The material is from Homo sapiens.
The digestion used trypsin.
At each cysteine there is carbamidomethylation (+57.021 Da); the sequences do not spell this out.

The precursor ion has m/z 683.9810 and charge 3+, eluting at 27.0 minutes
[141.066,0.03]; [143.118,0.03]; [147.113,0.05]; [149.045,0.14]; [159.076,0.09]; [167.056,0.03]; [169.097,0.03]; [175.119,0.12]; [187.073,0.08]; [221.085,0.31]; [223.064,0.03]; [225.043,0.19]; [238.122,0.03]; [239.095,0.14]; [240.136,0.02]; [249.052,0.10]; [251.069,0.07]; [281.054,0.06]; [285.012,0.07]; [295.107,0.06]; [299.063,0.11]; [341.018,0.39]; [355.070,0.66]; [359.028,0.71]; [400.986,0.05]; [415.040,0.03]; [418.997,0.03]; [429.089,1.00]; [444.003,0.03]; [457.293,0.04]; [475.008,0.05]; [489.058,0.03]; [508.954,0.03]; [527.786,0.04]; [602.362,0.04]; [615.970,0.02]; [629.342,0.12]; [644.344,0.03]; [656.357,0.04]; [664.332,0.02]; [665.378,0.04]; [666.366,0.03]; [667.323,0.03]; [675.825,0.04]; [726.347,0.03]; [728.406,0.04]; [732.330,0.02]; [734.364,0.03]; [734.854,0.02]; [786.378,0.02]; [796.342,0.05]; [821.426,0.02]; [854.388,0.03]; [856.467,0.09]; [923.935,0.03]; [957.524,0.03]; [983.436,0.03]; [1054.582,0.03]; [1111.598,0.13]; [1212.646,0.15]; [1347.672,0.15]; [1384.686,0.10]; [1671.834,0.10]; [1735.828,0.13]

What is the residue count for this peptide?
Peptide length = 21 residues.

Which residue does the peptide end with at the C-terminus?
Lysine, written K.

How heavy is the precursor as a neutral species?
Subtract 1.00728 from the m/z and multiply the result by 3: 2048.921 Da.

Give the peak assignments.
147.113 is y1, 159.076 is a2, 187.073 is b2, 457.293 is y4, 527.786 is y11^2+, 629.342 is y6, 664.332 is y14^2+, 728.406 is y7, 856.467 is y9, 923.935 is y19-NH3^2+, 957.524 is y10, 1054.582 is y11, 1111.598 is y12, 1212.646 is y13, 1384.686 is y15, 1735.828 is y18

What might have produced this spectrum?
#1 GEQGFM(ox)GN(deam)TGPTGAVGDRGPK - near certain, 98%

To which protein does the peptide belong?
Collagen alpha-2(IV) chain (COL4A2, P08572), residues 1350 to 1370.

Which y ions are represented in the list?
y1, y4, y6, y7, y9, y10, y11, y12, y13, y14, y15 and y18.

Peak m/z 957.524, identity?
Assignment for m/z 957.524: y10, i.e. the last 10 residues (TGAVGDRGPK), charge 1+.